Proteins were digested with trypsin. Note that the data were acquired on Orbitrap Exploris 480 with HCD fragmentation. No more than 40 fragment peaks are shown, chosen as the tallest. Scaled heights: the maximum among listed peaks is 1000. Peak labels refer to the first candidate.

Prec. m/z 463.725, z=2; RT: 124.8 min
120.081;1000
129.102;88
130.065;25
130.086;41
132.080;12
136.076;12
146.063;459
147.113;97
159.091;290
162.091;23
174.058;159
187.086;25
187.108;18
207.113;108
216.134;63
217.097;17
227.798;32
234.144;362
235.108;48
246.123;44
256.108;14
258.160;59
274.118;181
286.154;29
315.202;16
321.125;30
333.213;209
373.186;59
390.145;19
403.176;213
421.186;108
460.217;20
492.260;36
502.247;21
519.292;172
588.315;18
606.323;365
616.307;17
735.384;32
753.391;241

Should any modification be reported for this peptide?
Yes, the peptide carries acetylation on the N-terminus.

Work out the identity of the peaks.
147.113 → y1 +K
234.144 → y2 +S
333.213 → y3 +V
519.292 → y4 +W
606.323 → y5 +S
753.391 → y6 +F
174.058 → b1 +(ac)-M
321.125 → b2 +F
129.102 → y1-H2O
130.086 → y1-NH3
216.134 → y2-H2O
315.202 → y3-H2O
588.315 → y5-H2O
735.384 → y6-H2O
390.145 → b3-H2O
146.063 → a1
187.108 → VS internal
207.113 → FS-CO internal
217.097 → FS-H2O internal
235.108 → FS internal
246.123 → SW-CO internal
256.108 → SW-H2O internal
258.160 → WV-CO internal
274.118 → SW internal
286.154 → WV internal
373.186 → SWV internal
403.176 → FSW-H2O internal
421.186 → FSW internal
460.217 → SWVS internal
120.081 → immonium F
159.091 → immonium W

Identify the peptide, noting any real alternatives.
(ac)-MFSWVSK
Estimated confidence: 99%
Could also be: nothing close

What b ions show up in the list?
b1 and b2.

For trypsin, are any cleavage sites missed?
None.